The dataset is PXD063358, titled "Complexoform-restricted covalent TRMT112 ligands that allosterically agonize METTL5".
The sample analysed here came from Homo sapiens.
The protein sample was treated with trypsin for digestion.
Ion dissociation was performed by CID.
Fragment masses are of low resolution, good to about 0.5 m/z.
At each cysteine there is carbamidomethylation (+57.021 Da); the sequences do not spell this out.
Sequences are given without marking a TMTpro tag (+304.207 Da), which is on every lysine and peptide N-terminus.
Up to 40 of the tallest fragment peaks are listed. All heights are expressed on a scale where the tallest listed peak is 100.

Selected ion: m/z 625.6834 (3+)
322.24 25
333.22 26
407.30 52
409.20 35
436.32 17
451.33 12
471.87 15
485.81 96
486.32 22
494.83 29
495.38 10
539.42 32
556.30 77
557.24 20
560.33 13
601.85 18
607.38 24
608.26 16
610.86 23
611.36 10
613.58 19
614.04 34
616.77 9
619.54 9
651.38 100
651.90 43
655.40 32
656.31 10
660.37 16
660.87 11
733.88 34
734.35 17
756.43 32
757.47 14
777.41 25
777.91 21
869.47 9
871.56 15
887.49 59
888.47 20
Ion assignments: y2 (322.24) | y3 (409.20) | b7-18^2 (485.81) | b7^2 (494.83) | y4 (556.30) | y4 iso1 (557.24) | b8^2 (560.33) | b9-18^2 (601.85) | b9^2 (610.86) | b10-18^2 (651.38) | y5 (655.40) | y5 iso1 (656.31) | b10^2 (660.37) | b11^2 (733.88) | y6 (756.43) | y6 iso1 (757.47) | b12^2 (777.41) | y7-18 (869.47) | b6-18 (871.56) | y7 (887.49) | y7 iso1 (888.47)
Best hit: ALELGTVMTVFSFR (very likely)
Precursor error: -0.7 ppm
Backbone bonds with an ion: 6 of 13
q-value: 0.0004
Order not shown by the fragments: A1-V7, F13-R14